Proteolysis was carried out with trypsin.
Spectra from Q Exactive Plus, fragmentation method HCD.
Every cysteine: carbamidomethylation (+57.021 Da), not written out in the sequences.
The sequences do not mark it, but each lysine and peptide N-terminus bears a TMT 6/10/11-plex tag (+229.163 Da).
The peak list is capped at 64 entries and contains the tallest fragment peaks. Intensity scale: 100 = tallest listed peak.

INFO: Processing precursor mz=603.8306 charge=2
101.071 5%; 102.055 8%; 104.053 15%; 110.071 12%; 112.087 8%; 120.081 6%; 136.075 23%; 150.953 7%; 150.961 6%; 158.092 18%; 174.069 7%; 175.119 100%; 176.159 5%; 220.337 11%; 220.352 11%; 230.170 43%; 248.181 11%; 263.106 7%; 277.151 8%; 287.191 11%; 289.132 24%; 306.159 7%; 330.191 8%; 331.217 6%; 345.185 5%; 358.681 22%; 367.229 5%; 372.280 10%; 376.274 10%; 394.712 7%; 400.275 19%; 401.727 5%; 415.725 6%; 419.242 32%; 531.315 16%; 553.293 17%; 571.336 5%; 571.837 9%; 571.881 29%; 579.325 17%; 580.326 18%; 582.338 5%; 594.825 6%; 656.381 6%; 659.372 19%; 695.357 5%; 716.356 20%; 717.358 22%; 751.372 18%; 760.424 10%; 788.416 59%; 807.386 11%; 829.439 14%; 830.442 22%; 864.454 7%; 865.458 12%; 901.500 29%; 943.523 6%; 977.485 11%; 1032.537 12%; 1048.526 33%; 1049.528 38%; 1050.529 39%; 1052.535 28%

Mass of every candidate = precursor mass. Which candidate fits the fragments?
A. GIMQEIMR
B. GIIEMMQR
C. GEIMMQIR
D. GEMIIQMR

A: GIMQEIMR. The b and y ion matches total 11 for A, 5 for B, 3 for C and 5 for D.

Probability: 0.99
Annotated peaks: 175.119 [y1] | 306.159 [y2] | 419.242 [y3] | 807.386 [y6] | 287.191 [b1] | 400.275 [b2] | 531.315 [b3] | 659.372 [b4] | 788.416 [b5] | 901.500 [b6] | 1032.537 [b7] | 158.092 [y1-NH3] | 289.132 [y2-NH3] | 372.280 [a2] | 760.424 [a5] | 594.825 [precursor-H2O++] | 101.071 [Q immonium] | 102.055 [E immonium] | 104.053 [M immonium] | 112.087 [R-NH3 immonium] | 230.170 [tag ion]